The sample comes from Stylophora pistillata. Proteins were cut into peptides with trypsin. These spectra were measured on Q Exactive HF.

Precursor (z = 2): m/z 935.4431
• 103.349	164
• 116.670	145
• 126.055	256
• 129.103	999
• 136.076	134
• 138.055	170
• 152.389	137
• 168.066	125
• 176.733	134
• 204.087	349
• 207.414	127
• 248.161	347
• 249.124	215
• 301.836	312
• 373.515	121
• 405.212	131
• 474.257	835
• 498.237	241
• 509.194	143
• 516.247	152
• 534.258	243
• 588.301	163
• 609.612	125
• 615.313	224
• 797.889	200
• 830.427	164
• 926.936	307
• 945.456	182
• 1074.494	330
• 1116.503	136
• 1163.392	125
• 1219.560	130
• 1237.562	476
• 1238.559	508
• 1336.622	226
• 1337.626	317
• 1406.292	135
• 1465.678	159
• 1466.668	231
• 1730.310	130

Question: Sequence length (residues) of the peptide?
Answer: 15 residues.

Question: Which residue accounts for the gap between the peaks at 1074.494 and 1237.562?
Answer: The observed gap, 163.068, agrees with the residue mass of tyrosine (Y), 163.063.

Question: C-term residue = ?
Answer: Lysine (K).

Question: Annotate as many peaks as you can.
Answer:
| m/z | ion |
|---|---|
| 129.103 | y1-H2O |
| 136.076 | immonium Y |
| 248.161 | y2 |
| 249.124 | a2 |
| 405.212 | b3 |
| 474.257 | y4 |
| 516.247 | b4-H2O |
| 534.258 | b4 |
| 588.301 | y5 |
| 615.313 | b5-H2O |
| 830.427 | y7 |
| 926.936 | precursor-NH3²⁺ |
| 945.456 | y8 |
| 1074.494 | y9 |
| 1219.560 | y10-H2O |
| 1237.562 | y10 |
| 1238.559 | y10 13C |
| 1336.622 | y11 |
| 1337.626 | y11 13C |
| 1465.678 | y12 |

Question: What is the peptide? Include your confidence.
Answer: EFKQ(+0.98)VYEDLENPETK
P(correct): 0.99
Other possibilities: none